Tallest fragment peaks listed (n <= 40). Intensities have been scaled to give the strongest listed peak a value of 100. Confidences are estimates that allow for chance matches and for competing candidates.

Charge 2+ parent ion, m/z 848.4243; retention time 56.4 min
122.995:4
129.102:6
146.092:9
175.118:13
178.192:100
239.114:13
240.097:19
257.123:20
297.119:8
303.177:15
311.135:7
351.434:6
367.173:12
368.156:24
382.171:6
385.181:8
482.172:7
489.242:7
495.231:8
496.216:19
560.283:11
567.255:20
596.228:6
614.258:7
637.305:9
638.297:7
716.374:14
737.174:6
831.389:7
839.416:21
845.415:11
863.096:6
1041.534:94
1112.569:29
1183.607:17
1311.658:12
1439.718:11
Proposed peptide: QQQQAAPVEGVAGEQR
Certainty: almost certain, 99%
Competing matches: none
Mods: none
Calculated mass: 1694.8336 Da
Intensity explained: 69%
Bond coverage: 11 of 15
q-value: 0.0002
Source protein: Spectrin alpha chain, erythrocytic 1 (SPTA1, P02549)
Location: 966-981
Precursor neutral mass: 1694.834 Da
Residues the ladder does not order: P7-V8, G10-V11, G13-E14
Matched peaks: y1 175.118, b2-H2O 239.114, b2-NH3 240.097, b2 257.123, y2 303.177, b3-H2O 367.173, b3-NH3 368.156, b3 385.181, y4 489.242, b4-H2O 495.231, b4-NH3 496.216, y5 560.283, b5-NH3 567.255, b6-H2O 637.305, b6-NH3 638.297, y7 716.374, parent-H2O++ 839.416, y8 845.415, y10 1041.534, y11 1112.569, y12 1183.607, y13 1311.658, y14 1439.718

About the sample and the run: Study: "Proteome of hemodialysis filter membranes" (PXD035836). The sample under study is from Homo sapiens. Sample conditions: material: hemodialysis membrane eluate; clinical group: end stage renal disease; treatment: hemodialysis; extract: chaotropic buffer elution; method: Orbitrap Fusion Lumos. The peptides come from proteins digested with trypsin. Fragmentation method: HCD.